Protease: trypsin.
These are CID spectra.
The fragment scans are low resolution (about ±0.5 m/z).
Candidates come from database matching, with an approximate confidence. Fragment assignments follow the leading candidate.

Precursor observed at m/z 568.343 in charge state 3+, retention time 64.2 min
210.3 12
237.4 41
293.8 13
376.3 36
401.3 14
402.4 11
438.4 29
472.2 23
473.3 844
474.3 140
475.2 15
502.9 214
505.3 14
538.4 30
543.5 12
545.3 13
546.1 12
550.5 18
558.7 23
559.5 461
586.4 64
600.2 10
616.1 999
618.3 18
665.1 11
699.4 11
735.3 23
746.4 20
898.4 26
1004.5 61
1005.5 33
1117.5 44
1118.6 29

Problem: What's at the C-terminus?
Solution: Lysine [K].

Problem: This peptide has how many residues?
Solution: The peptide is 11 residues long.

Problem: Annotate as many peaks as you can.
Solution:
y(1) 376.3
y(2) 473.3
y(2)(2+) 237.4
y(3) 586.4
b(5) 746.4
b(6)(2+) 438.4
b(7) 1004.5
b(7)(2+) 502.9
b(8) 1117.5
b(8)(2+) 559.5
b(9)(2+) 616.1
y(2)+i 474.3
b(7)+i 1005.5
b(8)+i 1118.6

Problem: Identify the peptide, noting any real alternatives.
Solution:
1. [TMT6plex]-GFLAQEELLPK[TMT6plex] - 99%

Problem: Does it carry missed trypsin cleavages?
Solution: No, none.